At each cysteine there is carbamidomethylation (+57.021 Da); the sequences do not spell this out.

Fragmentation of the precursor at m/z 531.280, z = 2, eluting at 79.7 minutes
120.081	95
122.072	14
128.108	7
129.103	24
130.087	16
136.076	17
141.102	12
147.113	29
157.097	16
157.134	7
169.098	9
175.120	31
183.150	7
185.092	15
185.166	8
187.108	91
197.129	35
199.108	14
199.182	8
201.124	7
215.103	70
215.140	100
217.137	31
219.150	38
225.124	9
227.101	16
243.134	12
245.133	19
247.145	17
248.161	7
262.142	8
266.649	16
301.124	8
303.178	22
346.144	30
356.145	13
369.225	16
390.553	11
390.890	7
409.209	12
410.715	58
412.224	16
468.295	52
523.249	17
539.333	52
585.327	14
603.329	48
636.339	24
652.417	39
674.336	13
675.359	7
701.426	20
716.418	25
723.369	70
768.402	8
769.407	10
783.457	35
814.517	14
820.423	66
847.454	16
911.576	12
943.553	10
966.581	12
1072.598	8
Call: DVMLAPLM[Oxidation]R
Chance of being right: 99%
Mods: oxidation on M8; Elemental formula: C45H80N12O13S2; Bonds covered: 5 of 8; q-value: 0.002; Order taken from the database: D1-V2, P6-M8
Fragment ions: 175.120 -> y1; 187.108 -> a2; 215.103 -> b2; 266.649 -> y4 2+; 346.144 -> b3; 468.295 -> y4-CH4SO; 539.333 -> y5-CH4SO; 603.329 -> y5; 652.417 -> y6-CH4SO; 716.418 -> y6; 783.457 -> y7-CH4SO; 847.454 -> y7

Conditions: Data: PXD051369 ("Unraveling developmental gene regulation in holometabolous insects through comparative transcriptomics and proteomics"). The origin of the sample is Bombyx mori. Recorded for this sample: material: whole animal; time: pupa, day 3 post-pupation; stage: pupa. The protein sample was treated with trypsin for digestion. The measurements used Orbitrap Exploris 480 as the mass spectrometer and HCD for fragmentation.